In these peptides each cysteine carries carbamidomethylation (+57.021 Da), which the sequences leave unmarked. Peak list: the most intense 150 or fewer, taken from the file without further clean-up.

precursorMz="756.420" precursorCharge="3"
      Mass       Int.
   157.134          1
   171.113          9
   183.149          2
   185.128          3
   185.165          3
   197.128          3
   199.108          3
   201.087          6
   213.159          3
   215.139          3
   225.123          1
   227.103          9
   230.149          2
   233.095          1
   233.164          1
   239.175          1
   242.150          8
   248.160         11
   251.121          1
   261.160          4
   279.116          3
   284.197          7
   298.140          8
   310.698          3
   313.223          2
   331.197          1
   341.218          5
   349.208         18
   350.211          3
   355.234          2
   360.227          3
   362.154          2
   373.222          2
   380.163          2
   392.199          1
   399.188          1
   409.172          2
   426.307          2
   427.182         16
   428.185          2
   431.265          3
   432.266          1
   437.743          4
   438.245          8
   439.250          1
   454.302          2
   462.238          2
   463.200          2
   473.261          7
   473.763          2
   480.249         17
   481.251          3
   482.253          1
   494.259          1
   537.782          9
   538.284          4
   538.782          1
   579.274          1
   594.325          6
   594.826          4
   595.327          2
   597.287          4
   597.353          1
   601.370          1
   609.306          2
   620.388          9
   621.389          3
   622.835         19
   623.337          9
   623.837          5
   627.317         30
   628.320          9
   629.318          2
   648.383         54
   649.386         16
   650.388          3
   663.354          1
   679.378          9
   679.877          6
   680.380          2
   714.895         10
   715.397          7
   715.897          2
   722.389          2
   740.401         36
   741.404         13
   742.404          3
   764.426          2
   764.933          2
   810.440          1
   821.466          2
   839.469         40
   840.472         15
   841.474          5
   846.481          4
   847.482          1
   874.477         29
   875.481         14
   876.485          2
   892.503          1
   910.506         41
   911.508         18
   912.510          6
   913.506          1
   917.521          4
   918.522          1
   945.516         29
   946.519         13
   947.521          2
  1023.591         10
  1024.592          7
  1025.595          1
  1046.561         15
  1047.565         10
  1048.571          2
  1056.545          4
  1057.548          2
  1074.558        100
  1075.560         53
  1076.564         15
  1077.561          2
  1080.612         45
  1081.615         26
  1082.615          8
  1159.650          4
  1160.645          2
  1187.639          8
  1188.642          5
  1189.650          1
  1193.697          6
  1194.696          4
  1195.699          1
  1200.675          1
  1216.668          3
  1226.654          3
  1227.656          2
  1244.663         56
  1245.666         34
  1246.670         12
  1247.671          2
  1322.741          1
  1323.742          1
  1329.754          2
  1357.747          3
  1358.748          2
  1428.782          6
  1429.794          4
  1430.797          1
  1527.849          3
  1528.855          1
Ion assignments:
  248.160 y2 +TK
  349.208 y3 +T
  480.249 y4 +M
  627.317 y5 +F
  740.401 y6 +I
  839.469 y7 +V
  910.506 y8 +A
  1023.591 y9 +L
  1080.612 y10 +G
  1193.697 y11 +I
  597.353 y11(2+)
  1322.741 y12 +E
  810.440 y15(2+) +PEA
  438.245 b4
  648.383 b6 +PI
  373.222 b7(2+) +P
  874.477 b8 +E
  437.743 b8(2+)
  945.516 b9 +A
  473.261 b9(2+)
  1074.558 b10 +E
  537.782 b10(2+)
  1187.639 b11 +I
  594.325 b11(2+)
  1244.663 b12 +G
  622.835 b12(2+)
  1357.747 b13 +L
  679.378 b13(2+)
  1428.782 b14 +A
  714.895 b14(2+)
  1527.849 b15 +V
  764.426 b15(2+)
  230.149 y2-18
  331.197 y3-18
  462.238 y4-18
  609.306 y5-18
  722.389 y6-18
  821.466 y7-18
  892.503 y8-18
  1056.545 b10-18
  1226.654 b12-18
  620.388 a6
  846.481 a8
  917.521 a9
  1046.561 a10
  1159.650 a11
  1216.668 a12
  1329.754 a13
  157.134 int LA-28
  171.113 int GL
  185.128 int LA
  185.165 int VI-28
  199.108 int PE-28
  201.087 int EA
  213.159 int VI
  227.103 int PE
  233.095 int MT
  233.164 int IF-28
  242.150 int GLA
  251.121 int FM-28
  261.160 int IF
  279.116 int FM
  284.197 int IGL
  298.140 int PEA
  341.218 int GLAV
  355.234 int IGLA
  360.227 int VIF
  362.154 int FMT-18
  380.163 int FMT
  392.199 int IFM
  427.182 int PEAE
  431.265 int AVIF
  597.287 int PEAEIG
  350.211 y3+i
  428.185 int PEAE+i
  432.266 int AVIF+i
  439.250 b4+i
  473.763 b9(2+)+i
  481.251 y4+i
  482.253 y4+2i
  538.284 b10(2+)+i
  538.782 b10(2+)+2i
  594.826 b11(2+)+i
  595.327 b11(2+)+2i
  621.389 a6+i
  623.337 b12(2+)+i
  623.837 b12(2+)+2i
  628.320 y5+i
  629.318 y5+2i
  649.386 b6+i
  650.388 b6+2i
  679.877 b13(2+)+i
  680.380 b13(2+)+2i
  715.397 b14(2+)+i
  715.897 b14(2+)+2i
  741.404 y6+i
  742.404 y6+2i
  764.933 b15(2+)+i
  840.472 y7+i
  841.474 y7+2i
  847.482 a8+i
  875.481 b8+i
  876.485 b8+2i
  911.508 y8+i
  912.510 y8+2i
  913.506 y8+3i
  918.522 a9+i
  946.519 b9+i
  947.521 b9+2i
  1024.592 y9+i
  1025.595 y9+2i
  1047.565 a10+i
  1048.571 a10+2i
  1057.548 b10-18+i
  1075.560 b10+i
  1076.564 b10+2i
  1077.561 b10+3i
  1081.615 y10+i
  1082.615 y10+2i
  1160.645 a11+i
  1188.642 b11+i
  1189.650 b11+2i
  1194.696 y11+i
  1195.699 y11+2i
  1227.656 b12-18+i
  1245.666 b12+i
  1246.670 b12+2i
  1247.671 b12+3i
  1323.742 y12+i
  1358.748 b13+i
  1429.794 b14+i
  1430.797 b14+2i
  1528.855 b15+i
Rank 1: (pyro)-QGLRPIPEAEIGLAVIFMTTK 0.99
Modifications: cyclisation to pyroglutamate on the N-terminus | Explained intensity: 97% | Backbone bonds with an ion: 15 of 20 | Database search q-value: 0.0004 | Protein: Nibrin (NBN, O60934) | Residues: 300-320 | Protein's organism: Homo sapiens | Observed mass: 2266.238 Da | Order taken from the database: Q1-R4, P5-I6, T20-K21

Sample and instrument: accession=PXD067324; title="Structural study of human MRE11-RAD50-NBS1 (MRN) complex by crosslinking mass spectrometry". The sample originates from Homo sapiens. The sample: material: purified recombinant MRN complex with ATM and DNA; strain: Expi293F (expression host); treatment: BS3 crosslinking with 80 bp dsDNA, ATP and ATM; extract: in-gel trypsin digest. Cleavage enzyme: trypsin. Source instrument: Orbitrap Exploris 480. Fragment peaks have been charge-reduced to 1+ wherever their charge could be determined.